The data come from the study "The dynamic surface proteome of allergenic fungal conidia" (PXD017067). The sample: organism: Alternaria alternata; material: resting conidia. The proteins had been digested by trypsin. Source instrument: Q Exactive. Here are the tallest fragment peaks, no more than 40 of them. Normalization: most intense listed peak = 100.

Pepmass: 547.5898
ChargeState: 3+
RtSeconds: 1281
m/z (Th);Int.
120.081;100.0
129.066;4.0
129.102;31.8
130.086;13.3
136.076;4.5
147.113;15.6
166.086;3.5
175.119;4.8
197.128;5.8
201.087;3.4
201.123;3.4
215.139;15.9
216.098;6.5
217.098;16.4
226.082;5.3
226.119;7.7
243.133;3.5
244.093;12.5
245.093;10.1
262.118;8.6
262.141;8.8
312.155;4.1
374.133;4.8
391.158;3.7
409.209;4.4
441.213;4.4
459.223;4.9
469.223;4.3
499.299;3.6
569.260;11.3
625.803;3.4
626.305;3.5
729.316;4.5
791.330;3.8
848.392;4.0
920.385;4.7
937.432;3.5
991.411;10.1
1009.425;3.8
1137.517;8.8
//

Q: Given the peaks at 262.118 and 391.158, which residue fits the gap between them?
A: Measured gap 129.040 versus residue mass 129.043: a match to glutamate (E).

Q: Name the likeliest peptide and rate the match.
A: FNEIAEDREQFDK [99%]

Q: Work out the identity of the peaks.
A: y1 147.113; y2 262.141; y3 409.209; y7 937.432; y7(2+) 469.223; y9 1137.517; y9(2+) 569.260; y10(2+) 625.803; b2 262.118; b3 391.158; y1-H2O 129.102; y1-NH3 130.086; b2-NH3 245.093; b3-NH3 374.133; int(AE) 201.087; int(EI-CO) 215.139; int(NE-CO) 216.098; int(NE-H2O) 226.082; int(EI) 243.133; int(NE) 244.093; imm(F) 120.081; y10(2+) M+1 626.305

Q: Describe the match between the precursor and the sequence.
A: The theoretical m/z is 547.5899, which gives an error of -0.1 ppm.

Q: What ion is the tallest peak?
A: m/z 120.081 represents imm(F), namely the immonium ion of phenylalanine.